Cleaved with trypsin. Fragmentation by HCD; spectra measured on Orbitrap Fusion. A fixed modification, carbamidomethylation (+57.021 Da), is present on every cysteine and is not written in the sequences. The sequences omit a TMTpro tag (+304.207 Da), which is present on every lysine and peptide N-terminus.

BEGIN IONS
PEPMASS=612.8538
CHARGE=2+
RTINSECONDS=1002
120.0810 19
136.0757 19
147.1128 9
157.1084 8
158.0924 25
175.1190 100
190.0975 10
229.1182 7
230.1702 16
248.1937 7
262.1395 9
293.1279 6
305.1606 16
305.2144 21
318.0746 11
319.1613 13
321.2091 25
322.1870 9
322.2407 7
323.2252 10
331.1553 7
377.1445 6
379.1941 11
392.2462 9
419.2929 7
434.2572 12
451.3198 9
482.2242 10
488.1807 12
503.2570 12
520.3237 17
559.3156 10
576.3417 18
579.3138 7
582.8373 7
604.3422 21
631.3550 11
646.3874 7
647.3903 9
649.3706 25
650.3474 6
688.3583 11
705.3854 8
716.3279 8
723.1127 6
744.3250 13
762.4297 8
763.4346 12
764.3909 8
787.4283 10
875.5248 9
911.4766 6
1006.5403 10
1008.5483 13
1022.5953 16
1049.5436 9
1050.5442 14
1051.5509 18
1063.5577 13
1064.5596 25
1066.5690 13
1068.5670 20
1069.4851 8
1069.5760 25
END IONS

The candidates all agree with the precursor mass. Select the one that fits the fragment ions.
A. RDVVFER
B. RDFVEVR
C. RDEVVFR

C. Totals of matched b and y ions: 4 for A, 4 for B and 7 for C.

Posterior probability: 0.99
Identified fragments:
imm. F 120.0810
y1-H2O 157.1084
y1-NH3 158.0924
y1 175.1190
y2-NH3 305.1606
intact tag 305.2144
y2 322.1870
y4 520.3237
b2-NH3 559.3156
b2 576.3417
prec-NH3++ 604.3422
y5-H2O 631.3550
y5 649.3706
b3-NH3 688.3583
b3 705.3854
y6 764.3909
b4-NH3 787.4283